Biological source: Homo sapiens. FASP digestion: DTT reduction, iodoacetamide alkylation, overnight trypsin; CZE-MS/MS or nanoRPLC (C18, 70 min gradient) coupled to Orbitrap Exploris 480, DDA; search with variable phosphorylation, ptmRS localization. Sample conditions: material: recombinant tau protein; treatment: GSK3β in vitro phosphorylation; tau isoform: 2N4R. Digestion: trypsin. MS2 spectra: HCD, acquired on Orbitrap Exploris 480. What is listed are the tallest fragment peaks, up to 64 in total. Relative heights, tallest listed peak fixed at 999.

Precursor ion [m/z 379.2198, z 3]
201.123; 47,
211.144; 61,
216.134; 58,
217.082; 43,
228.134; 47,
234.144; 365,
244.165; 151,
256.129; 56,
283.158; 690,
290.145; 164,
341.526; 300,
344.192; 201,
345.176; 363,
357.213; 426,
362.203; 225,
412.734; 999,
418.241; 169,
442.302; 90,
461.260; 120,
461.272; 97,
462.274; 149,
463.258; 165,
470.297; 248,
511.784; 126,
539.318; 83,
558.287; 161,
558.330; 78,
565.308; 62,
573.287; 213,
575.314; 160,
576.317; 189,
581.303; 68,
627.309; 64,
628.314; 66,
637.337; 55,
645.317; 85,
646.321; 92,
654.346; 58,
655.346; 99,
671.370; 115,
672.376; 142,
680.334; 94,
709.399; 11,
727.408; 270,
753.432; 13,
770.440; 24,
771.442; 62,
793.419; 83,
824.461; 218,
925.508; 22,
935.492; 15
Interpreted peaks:
244.17 → y2 +PK
727.41 → y6
824.46 → y7 +P
412.73 → y7++
925.51 → y8 +T
463.26 → y8++
511.78 → y9++ +P
341.53 → y9+++
211.14 → b2 +LP
709.40 → y6-H2O
581.30 → int(PPTRE)
Suggested sequence: LPTPPTREPK
Confidence: 0.99
Bond coverage: 5 of 9
Cleavage: one end was not made by the enzyme